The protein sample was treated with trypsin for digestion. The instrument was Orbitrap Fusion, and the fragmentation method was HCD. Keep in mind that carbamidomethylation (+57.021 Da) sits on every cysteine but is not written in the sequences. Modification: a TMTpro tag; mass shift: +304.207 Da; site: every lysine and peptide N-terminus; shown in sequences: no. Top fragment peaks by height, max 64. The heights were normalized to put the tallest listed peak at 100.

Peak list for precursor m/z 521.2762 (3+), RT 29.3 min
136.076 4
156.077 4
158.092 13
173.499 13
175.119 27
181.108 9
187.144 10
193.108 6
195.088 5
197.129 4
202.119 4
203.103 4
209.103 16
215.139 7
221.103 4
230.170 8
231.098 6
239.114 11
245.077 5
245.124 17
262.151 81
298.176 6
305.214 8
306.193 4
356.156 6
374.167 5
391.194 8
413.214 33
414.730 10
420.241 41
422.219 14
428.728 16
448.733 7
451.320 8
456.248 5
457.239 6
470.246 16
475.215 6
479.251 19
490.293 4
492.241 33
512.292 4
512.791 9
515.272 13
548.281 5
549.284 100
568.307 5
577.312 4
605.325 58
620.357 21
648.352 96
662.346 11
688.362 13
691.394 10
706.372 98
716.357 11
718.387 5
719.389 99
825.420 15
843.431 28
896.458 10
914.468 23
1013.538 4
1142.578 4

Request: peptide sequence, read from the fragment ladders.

The precursor's neutral mass is 1560.807 Da, given m/z 521.2762 and charge 3+.

y ions, from the C-terminus, starting at water plus a proton (19.018):
y1 175.119: +156.101 = R
y2 262.151: +87.032 = S
y3 391.194: +129.043 = E
y4 492.241: +101.047 = T
y5 605.325: +113.084 = L/I
y6 706.372: +101.047 = T
y7 843.431: +137.059 = H
y8 914.468: +71.037 = A
y9 1013.538: +99.070 = V
y10 1142.578: +129.040 = E
What remains between the final y ion and the whole peptide (MH+)? 419.24 = D with the terminal +304.21

b series, N-terminal residue first, counted from a proton (1.007):
b1 420.241: +419.234 = D with the terminal +304.21
b2 549.284: +129.043 = E
b3 648.352: +99.068 = V
b4 719.389: +71.037 = A

DEVAHTLTESR is the matched peptide, and its calculated mass is 1560.807 Da. The masses do not tell L from I, so that choice is not read from the ladders.

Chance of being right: 0.99
Assigned peaks: y1-NH3+ 158.092; y1+ 175.119; int AH-CO 181.108; int TL-CO 187.144; int TL-H2O 197.129; int TE-CO 203.103; int AH 209.103; int TL 215.139; int HT-H2O 221.103; int TE 231.098; int HT 239.114; y2-NH3+ 245.124; y2+ 262.151; intact tag 305.214; y3-NH3+ 374.167; y3+ 391.194; y7-H2O++ 413.214; b1+ 420.241; y7++ 422.219; b5++ 428.728; y8-H2O++ 448.733; b6-H2O++ 470.246; y4-NH3+ 475.215; b6++ 479.251; y4+ 492.241; p-H2O+++ 515.272; b2+ 549.284; b8-H2O++ 577.312; y5+ 605.325; a3+ 620.357; b3+ 648.352; y6-H2O+ 688.362; a4+ 691.394; y6+ 706.372; b4+ 719.389; y7-H2O+ 825.420; y7+ 843.431; y8-H2O+ 896.458; y8+ 914.468; y9+ 1013.538; y10+ 1142.578